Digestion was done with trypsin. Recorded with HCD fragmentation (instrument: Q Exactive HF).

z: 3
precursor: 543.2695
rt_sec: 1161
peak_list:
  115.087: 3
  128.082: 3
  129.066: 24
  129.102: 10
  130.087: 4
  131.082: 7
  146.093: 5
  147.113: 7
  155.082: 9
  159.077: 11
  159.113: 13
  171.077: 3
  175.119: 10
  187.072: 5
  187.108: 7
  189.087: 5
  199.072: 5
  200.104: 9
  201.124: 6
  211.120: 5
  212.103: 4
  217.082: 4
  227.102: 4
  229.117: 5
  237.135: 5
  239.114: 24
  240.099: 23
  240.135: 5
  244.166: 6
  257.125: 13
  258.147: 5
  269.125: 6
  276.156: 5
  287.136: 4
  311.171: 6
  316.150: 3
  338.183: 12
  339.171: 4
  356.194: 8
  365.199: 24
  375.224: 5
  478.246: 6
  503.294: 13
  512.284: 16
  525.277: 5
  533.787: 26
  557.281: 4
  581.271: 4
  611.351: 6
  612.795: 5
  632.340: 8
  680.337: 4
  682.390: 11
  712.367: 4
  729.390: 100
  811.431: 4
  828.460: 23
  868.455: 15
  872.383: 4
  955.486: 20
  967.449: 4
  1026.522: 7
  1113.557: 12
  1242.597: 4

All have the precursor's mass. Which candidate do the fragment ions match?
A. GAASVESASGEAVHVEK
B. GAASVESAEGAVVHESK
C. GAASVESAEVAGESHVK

A fits best.

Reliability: 99%
Peak identities: 147.113 (y(1)), 276.156 (y(2)), 375.224 (y(3)), 512.284 (y(4)), 611.351 (y(5)), 682.390 (y(6)), 811.431 (y(7)), 868.455 (y(8)), 955.486 (y(9)), 478.246 (y(9)++), 1026.522 (y(10)), 1113.557 (y(11)), 557.281 (y(11)++), 1242.597 (y(12)), 129.066 (b(2)), 200.104 (b(3)), 287.136 (b(4)), 129.102 (y(1)-H2O), 130.087 (y(1)-NH3), 258.147 (y(2)-H2O), 612.795 (y(12)-H2O++), 269.125 (b(4)-H2O), 316.150 (int. SVE)